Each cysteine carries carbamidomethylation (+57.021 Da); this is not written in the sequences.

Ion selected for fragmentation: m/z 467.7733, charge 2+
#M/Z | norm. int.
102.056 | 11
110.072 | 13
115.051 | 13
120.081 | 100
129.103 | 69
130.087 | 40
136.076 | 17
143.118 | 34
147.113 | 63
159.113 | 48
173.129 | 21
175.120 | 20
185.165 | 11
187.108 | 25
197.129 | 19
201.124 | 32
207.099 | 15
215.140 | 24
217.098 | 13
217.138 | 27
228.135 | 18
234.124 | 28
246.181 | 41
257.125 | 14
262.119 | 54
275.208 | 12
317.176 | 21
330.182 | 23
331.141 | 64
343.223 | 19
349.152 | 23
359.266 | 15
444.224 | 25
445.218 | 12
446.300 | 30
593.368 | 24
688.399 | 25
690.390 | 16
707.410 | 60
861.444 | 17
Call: GGINFSLVK (confidence 0.99)
PTMs: none; Mass error: +3.9 ppm; Intensity explained: 52%; Bonds covered: 7 of 8; Observed mass: 933.532 Da
Fragment matches:
  115.051 b2
  120.081 F immonium
  129.103 y1-H2O
  130.087 y1-NH3
  147.113 y1
  215.140 y4-NH3 2+
  228.135 b3
  246.181 y2
  331.141 int NFS-H2O
  349.152 int NFS
  359.266 y3
  446.300 y4
  593.368 y5
  690.390 y6-NH3
  707.410 y6

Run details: The sample: material: cell pellet. The enzyme used for digestion was trypsin. Acquisition was done on Q Exactive.